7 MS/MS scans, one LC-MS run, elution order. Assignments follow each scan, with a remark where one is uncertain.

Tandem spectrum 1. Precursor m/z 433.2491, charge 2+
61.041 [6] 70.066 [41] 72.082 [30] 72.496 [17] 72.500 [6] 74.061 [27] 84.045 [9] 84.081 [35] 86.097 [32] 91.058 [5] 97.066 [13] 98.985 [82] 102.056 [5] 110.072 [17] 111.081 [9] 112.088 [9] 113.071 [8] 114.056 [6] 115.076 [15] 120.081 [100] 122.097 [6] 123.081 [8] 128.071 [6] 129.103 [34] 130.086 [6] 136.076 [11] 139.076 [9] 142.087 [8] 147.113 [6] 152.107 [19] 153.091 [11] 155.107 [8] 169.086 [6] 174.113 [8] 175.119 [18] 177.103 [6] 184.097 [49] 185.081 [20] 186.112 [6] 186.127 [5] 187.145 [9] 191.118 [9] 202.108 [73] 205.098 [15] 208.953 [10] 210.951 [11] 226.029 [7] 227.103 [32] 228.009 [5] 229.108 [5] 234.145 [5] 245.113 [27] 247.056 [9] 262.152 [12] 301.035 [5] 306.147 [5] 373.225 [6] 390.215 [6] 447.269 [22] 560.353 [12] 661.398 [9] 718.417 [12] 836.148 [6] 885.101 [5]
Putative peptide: FGTIK(cam)SR
Assignment confidence: 75%
Runners-up: other (25%)
Peak annotations:
74.061	T immonium
86.097	L/I immonium
112.088	R-NH3 immonium
120.081	F immonium
175.119	y1
177.103	a2
205.098	b2
262.152	y2
306.147	b3
447.269	y3
560.353	y4
661.398	y5
718.417	y6

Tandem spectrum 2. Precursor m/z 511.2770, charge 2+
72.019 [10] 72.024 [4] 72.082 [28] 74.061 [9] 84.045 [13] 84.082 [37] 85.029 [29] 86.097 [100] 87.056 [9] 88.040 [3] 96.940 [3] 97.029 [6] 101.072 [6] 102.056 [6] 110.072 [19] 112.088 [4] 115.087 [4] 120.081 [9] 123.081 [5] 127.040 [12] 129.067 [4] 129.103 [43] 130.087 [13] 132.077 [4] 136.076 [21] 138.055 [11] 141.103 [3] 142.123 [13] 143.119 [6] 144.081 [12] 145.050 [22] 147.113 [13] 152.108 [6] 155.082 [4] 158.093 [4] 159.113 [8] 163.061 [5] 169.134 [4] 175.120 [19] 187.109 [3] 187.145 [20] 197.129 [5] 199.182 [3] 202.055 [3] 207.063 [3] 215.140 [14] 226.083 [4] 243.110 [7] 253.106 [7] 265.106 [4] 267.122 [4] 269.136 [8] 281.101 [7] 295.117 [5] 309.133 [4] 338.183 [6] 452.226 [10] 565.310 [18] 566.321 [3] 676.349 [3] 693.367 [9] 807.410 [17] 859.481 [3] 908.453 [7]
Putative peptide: LTNQLNYR
Assignment confidence: 99%
Runners-up: -
Mass error: +4.1 ppm; Protein: Transporter (NITMOv2_1616, A0A0K2GAS0); Protein's organism: Nitrospira moscoviensis
Peak annotations:
74.061	T immonium
84.045	Q-NH3 immonium
86.097	L/I immonium
87.056	N immonium
101.072	Q immonium
112.088	R-NH3 immonium
136.076	Y immonium
158.093	y1-NH3
175.120	y1
187.145	a2
197.129	b2-H2O
215.140	b2
338.183	y2
452.226	y3
565.310	y4
676.349	y5-NH3
693.367	y5
807.410	y6
908.453	y7

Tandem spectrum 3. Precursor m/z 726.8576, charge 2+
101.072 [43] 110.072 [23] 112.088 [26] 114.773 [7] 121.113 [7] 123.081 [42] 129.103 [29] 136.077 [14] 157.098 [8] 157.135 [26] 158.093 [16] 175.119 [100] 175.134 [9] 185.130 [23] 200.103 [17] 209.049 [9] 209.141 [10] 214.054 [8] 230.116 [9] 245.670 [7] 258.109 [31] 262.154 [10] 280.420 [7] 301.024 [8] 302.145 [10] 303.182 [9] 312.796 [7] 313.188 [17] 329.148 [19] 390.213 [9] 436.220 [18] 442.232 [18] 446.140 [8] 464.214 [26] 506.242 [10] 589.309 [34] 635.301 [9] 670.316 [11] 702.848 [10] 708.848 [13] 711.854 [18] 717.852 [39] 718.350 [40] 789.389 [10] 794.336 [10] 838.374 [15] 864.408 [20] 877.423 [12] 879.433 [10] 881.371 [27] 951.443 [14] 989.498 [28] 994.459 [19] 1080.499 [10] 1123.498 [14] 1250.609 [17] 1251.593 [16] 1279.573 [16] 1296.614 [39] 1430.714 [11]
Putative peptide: LAQELSAEQAAGSR, carrying a sodium ion in place of a proton (+21.982 Da) at an undetermined site
Assignment confidence: 90%
Runners-up: -
Protein: OmpA-like domain-containing protein (NITMOv2_2507, A0A0K2GD97); Protein's organism: Nitrospira moscoviensis
Peak annotations:
101.072	Q immonium
112.088	R-NH3 immonium
157.135	a2
158.093	y1-NH3
175.119	y1
185.130	b2
200.103	internal-AAG
262.154	y2
302.145	y3-NH3
313.188	b3
329.148	internal-AEQ
390.213	y4
436.220	a4
464.214	b4
589.309	y6
670.316	y13++
717.852	prec-H2O++
718.350	y7
789.389	y8
864.408	b8
989.498	y10
1123.498	y11-NH3

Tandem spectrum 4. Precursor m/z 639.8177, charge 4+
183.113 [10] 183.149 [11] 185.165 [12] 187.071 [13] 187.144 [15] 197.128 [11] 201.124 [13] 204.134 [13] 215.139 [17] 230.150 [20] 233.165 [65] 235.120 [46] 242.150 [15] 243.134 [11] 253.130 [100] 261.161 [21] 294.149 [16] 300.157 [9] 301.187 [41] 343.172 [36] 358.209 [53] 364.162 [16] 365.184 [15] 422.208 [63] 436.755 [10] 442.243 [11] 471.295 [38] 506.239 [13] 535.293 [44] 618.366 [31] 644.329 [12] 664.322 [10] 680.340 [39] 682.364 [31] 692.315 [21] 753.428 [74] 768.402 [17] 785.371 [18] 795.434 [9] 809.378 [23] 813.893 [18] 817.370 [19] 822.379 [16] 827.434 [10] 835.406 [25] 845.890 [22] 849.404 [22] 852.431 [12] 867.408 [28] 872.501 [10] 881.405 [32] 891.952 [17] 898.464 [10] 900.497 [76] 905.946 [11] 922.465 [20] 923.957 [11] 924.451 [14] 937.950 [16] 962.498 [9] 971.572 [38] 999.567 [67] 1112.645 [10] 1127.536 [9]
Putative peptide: RADYWMPLRPESDGSLFLGAM(ox)K
Assignment confidence: 90%
Runners-up: -
Mass error: +4.5 ppm
Peak annotations:
230.150	y2-CH4SO
242.150	internal-LGA
294.149	y2
301.187	y3-CH4SO
343.172	b3
358.209	y4-CH4SO
365.184	y3
422.208	y4
471.295	y5-CH4SO
506.239	b4
535.293	y5
618.366	y6-CH4SO
664.322	a5
682.364	y6
692.315	b5
795.434	y7
809.378	b13++
881.405	b15++
922.465	y9-NH3
923.957	y17-H2O++
924.451	y17-NH3++
937.950	b16++

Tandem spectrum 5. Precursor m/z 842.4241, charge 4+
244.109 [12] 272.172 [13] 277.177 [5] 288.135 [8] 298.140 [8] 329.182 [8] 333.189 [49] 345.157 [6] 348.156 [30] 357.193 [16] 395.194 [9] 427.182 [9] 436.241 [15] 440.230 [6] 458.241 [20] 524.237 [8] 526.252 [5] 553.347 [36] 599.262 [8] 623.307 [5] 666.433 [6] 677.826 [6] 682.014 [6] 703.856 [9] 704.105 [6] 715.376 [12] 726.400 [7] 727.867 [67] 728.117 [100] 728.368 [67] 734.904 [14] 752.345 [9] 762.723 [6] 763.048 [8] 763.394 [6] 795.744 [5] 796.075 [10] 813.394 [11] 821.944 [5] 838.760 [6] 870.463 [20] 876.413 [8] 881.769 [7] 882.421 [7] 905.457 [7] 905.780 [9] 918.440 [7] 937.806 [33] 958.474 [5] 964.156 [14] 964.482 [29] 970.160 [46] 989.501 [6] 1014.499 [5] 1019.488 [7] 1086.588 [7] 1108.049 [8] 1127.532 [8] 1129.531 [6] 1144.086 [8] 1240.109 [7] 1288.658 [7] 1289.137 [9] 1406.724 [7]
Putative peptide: LGWTPPAEEVEISSSQADNLRVDRPLGDTGR with an M+1 precursor
Assignment confidence: 65%
Runners-up: LGWTPPAEEVEISSSQ(deam)ADNLRVDRPLGDTGR (20%); other (15%)
Either deamidation, or the instrument picked a heavier isotope.
Peak annotations (first sequence):
298.140	internal-PAE
333.189	y3
345.157	internal-GWT
357.193	b3
395.194	internal-PPAE
427.182	internal-PAEE
436.241	y8++
440.230	b4-H2O
458.241	b4
524.237	internal-PPAEE
526.252	internal-PAEEV
623.307	internal-PPAEEV
682.014	y19+++
715.376	y7
726.400	y13-NH3++
734.904	y13++
762.723	y21+++
795.744	y22+++
796.075	y22+++ isotope
838.760	y23+++
881.769	y24+++
905.457	y25+++
937.806	y26+++
970.160	y27+++

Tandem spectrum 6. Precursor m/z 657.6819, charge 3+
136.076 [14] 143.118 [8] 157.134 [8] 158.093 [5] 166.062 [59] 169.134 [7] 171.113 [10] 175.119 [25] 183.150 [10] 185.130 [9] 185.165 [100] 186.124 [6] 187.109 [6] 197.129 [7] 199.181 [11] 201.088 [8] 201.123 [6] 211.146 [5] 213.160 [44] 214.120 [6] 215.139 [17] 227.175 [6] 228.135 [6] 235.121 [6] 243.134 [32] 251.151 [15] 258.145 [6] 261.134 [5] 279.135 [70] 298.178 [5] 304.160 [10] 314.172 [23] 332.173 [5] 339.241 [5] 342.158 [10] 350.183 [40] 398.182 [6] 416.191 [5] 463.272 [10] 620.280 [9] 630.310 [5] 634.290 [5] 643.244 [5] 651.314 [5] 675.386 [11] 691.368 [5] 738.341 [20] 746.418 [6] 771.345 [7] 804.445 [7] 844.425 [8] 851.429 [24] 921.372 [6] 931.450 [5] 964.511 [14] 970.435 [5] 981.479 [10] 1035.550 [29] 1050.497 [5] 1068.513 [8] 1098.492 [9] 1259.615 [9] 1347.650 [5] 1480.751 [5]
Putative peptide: VILEAVSPLKDADGFHPY
Assignment confidence: 85%
Runners-up: other (15%)
Mass error: +4.5 ppm; Protein: Bifunctional protein FolD (folD, A0A0K2G8C4); Protein's organism: Nitrospira moscoviensis
Peak annotations:
136.076	Y immonium
185.165	a2
213.160	b2
258.145	internal-AVS
279.135	y2
298.178	internal-SPL
314.172	internal-LEA
339.241	internal-PLK
342.158	internal-GFH
398.182	y3-H2O
416.191	y3
620.280	y5
630.310	y11++
921.372	y8
1259.615	y11

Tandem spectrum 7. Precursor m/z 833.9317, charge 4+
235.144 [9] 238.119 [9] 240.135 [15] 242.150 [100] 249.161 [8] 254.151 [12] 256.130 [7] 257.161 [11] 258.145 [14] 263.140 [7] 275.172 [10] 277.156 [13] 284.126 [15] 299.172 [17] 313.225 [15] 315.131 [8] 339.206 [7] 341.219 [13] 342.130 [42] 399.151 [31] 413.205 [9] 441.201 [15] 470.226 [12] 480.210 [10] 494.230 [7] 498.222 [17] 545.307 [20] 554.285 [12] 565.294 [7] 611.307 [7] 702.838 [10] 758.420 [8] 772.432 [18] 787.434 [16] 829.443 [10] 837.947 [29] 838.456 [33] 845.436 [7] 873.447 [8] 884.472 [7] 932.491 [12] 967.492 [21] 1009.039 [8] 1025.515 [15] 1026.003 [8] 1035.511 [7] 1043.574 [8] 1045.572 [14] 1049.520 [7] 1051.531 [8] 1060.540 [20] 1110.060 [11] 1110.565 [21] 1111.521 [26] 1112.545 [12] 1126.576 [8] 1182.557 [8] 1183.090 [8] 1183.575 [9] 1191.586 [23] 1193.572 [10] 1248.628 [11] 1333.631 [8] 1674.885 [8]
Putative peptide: GLAVGPEDVLYVADSGN(deam)NRVQKFDLEGNVQK
Assignment confidence: 75%
Runners-up: GLAVGPEDVLYVADSGNN(deam)RVQKFDLEGNVQK (10%); other (15%)
These differ only in where the modification sits.
Protein: Putative NHL repeat protein (NITMOv2_1342, A0A0K2G9Z7); Protein's organism: Nitrospira moscoviensis
Peak annotations (first sequence):
242.150	b3
254.151	internal-VGP
257.161	y2-H2O
258.145	y2-NH3
275.172	y2
284.126	internal-GPE
313.225	a4
341.219	b4
342.130	internal-PED
399.151	internal-GPED
441.201	internal-PEDV
545.307	y5
554.285	internal-PEDVL
787.434	y7
829.443	y14-NH3++
837.947	y14++
838.456	y14++ isotope
967.492	y17++
1049.520	y9
1051.531	y19-H2O++
1060.540	y19++
1110.060	y20++
1110.565	y20++ isotope
1183.090	y21-NH3++
1191.586	y21++
1674.885	y14

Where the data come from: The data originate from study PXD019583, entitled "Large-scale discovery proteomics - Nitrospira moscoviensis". The sample under study is from Nitrospira moscoviensis. The sample: strain: M-1; genome: NZ_CP011801.1; material: cells; medium: NOB mineral salts medium with nitrite; setting: membrane bioreactor, steady state; extract: membrane protein fraction (DDM solubilised). The peptides result from digestion with trypsin. The mass spectrometer was Q Exactive.